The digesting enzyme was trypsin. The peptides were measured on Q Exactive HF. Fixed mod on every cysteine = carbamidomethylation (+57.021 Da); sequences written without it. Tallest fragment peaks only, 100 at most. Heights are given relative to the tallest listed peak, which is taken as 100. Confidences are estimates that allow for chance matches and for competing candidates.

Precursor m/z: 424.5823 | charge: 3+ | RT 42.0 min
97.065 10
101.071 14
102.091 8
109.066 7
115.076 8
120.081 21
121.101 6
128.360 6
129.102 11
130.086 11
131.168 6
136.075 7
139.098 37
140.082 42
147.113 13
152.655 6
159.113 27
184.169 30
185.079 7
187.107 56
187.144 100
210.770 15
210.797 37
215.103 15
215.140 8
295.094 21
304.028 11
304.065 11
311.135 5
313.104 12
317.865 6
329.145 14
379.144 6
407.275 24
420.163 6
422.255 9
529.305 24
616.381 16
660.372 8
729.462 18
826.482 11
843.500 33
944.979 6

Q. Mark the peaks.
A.
ion	m/z
y1-H2O	129.102
y1-NH3	130.086
y1	147.113
a2	187.144
b2	215.140
DVN internal	329.145
y7 2+	422.255
y9 2+	529.305
y5	616.381
y6	729.462
y7-NH3	826.482
y7	843.500

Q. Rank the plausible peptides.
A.
#1 TIDVNLLRAEK (0.99)

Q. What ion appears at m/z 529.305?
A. At m/z 529.305: y9 2+, corresponding to the last 9 residues (DVNLLRAEK), charge 2+.